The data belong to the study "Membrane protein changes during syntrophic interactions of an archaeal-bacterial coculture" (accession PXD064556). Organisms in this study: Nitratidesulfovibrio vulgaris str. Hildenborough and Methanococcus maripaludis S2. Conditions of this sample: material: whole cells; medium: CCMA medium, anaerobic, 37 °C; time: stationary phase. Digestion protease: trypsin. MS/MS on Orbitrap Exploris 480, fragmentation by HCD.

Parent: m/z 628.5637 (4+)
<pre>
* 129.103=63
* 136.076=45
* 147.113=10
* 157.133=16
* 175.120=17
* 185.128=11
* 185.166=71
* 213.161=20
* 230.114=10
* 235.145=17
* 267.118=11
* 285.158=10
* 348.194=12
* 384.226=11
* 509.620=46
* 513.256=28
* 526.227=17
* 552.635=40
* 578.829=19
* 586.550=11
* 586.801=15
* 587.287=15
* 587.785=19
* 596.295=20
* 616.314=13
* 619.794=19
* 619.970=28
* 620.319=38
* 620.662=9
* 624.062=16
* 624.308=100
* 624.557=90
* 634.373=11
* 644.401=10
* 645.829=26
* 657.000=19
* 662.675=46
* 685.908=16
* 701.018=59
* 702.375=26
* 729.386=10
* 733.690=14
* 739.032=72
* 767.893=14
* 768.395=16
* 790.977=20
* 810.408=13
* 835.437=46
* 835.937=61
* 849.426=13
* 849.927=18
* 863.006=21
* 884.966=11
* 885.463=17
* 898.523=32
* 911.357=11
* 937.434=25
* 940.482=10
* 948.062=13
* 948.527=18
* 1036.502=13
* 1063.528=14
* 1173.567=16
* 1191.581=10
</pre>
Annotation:
mz,ion
175.120,y1 +R
578.829,y9++
509.620,y12+++ +VRD
552.635,y13+++ +E
662.675,y16+++ +QSD
701.018,y17+++ +D
739.032,y18+++ +N
586.550,y19++++ +K
526.227,b5
624.062,prec-H2O++++
624.308,prec-NH3++++
586.801,y19++++ isotope
624.557,prec-NH3++++ isotope
Proposed peptide: (pyro)-QGKNDQSDEVRDLLERDNQLR
Match confidence: 90%
Lower-ranked matches: none found
Modifications: cyclisation to pyroglutamate on the N-terminus
Formula: C101H167N35O40
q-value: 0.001
Measured neutral mass: 2510.226 Da